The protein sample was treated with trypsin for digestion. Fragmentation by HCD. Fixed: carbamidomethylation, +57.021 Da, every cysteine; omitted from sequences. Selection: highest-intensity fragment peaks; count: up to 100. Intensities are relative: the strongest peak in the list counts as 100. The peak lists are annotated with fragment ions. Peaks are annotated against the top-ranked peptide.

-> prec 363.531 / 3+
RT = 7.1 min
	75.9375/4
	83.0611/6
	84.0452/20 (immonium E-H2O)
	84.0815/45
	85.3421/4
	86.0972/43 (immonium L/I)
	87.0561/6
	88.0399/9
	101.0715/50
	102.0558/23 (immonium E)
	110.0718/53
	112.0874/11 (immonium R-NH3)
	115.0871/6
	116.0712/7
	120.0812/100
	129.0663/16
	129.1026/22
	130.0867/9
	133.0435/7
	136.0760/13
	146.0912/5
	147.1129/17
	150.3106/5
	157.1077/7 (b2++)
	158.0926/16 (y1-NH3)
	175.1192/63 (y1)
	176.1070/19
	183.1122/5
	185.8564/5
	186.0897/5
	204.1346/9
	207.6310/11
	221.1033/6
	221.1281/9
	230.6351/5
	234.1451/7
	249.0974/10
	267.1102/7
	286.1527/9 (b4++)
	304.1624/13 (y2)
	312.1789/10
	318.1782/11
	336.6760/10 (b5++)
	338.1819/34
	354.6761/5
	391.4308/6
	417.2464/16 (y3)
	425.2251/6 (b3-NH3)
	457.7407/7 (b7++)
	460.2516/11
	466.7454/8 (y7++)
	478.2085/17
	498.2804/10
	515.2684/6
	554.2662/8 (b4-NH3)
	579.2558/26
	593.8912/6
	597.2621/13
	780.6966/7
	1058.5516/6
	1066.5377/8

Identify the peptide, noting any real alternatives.
RREETLER [firm, 99%]

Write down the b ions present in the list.
b2, b4, b5 and b7.

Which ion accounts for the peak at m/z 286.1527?
m/z 286.1527 is assigned as b4++, that is, the first 4 residues (RREE), charge 2+.

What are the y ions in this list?
y1, y2, y3 and y7.

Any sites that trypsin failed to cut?
2 left uncut: after R1 and R2.